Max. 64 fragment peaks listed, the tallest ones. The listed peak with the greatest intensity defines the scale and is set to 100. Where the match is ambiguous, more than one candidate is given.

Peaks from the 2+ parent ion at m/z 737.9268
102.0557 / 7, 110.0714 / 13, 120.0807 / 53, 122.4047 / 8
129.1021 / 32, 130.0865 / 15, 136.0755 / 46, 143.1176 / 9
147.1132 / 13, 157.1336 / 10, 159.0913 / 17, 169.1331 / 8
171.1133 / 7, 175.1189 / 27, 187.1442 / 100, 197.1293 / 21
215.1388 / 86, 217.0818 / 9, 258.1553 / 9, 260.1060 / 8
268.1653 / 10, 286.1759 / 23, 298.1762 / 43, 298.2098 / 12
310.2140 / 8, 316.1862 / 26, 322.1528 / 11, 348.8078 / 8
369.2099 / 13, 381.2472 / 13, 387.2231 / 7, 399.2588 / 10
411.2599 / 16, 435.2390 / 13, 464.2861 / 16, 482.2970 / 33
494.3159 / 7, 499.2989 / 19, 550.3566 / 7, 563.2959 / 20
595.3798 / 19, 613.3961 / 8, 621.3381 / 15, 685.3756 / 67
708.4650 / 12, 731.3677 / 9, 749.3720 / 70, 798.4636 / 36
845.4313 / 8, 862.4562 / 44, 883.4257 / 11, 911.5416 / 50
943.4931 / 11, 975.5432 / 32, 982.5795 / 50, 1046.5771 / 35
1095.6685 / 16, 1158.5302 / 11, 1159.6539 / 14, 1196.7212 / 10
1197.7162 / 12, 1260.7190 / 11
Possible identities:
  TLTLALIWQLM[Oxidation]R - 0.99
Elemental formula: C68H115N17O17S
Calculated mass: 1473.8378 Da
Bonds covered: 10 of 11
Protein: Plastin-2 (LCP1, P13796)
Location: 489-500
Species: Homo sapiens
Stretches of unproven order: T1-L2
Fragment ions: 175.1189 [y1], 322.1528 [y2], 435.2390 [y3], 563.2959 [y4], 749.3720 [y5], 862.4562 [y6], 975.5432 [y7], 1046.5771 [y8], 1159.6539 [y9], 1260.7190 [y10], 215.1388 [b2], 316.1862 [b3], 613.3961 [b6], 258.1553 [y2-CH4SO], 499.2989 [y4-CH4SO], 685.3756 [y5-CH4SO], 798.4636 [y6-CH4SO], 845.4313 [y6-NH3], 911.5416 [y7-CH4SO], 982.5795 [y8-CH4SO], 1095.6685 [y9-CH4SO], 197.1293 [b2-H2O], 298.1762 [b3-H2O], 411.2599 [b4-H2O], 482.2970 [b5-H2O], 595.3798 [b6-H2O], 708.4650 [b7-H2O], 187.1442 [a2], 268.1653 [internal TLA-H2O], 286.1759 [internal TLA], 298.2098 [internal LAL], 399.2588 [internal LTLA], 159.0913 [imm W]

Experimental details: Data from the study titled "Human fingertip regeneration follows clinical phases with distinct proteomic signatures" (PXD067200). Sample: Homo sapiens. Experimental condition: material: wound fluid; clinical group: fingertip amputation wound; treatment: silicone finger cap. Digestion of the proteins employed trypsin. Source instrument: Q Exactive HF.